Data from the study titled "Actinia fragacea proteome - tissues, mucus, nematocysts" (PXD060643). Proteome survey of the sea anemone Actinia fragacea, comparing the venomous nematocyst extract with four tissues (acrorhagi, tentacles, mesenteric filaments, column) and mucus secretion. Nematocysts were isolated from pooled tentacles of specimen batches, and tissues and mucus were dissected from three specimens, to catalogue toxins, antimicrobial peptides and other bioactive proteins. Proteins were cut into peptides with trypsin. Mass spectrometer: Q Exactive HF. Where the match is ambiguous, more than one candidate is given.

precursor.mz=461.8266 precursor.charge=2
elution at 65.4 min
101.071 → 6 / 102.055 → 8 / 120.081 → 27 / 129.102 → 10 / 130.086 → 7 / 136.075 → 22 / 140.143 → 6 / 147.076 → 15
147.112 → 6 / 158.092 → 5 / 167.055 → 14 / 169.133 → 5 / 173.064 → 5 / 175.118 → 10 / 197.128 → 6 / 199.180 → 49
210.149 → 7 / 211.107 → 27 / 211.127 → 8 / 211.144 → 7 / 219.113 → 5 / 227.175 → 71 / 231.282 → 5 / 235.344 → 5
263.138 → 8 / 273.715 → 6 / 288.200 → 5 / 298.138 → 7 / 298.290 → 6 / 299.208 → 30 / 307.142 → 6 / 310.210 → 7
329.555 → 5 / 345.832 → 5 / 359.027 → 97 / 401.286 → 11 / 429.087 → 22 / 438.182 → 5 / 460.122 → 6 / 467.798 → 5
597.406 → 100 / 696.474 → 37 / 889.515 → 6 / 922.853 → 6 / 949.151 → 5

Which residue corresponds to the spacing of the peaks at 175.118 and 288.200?
The gap equals 113.082 and corresponds to leucine or isoleucine (L/I), which has a residue mass of 113.084.

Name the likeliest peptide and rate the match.
LLVPVLIR
Reliability: 0.99

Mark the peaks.
597.406 = y5; 227.175 = b2; 199.180 = a2; 696.474 = y6; 299.208 = y5^2+; 401.286 = y3; 175.118 = y1; 310.210 = LVP internal; 197.128 = VP internal; 288.200 = y2; 169.133 = VP-CO internal; 158.092 = y1-NH3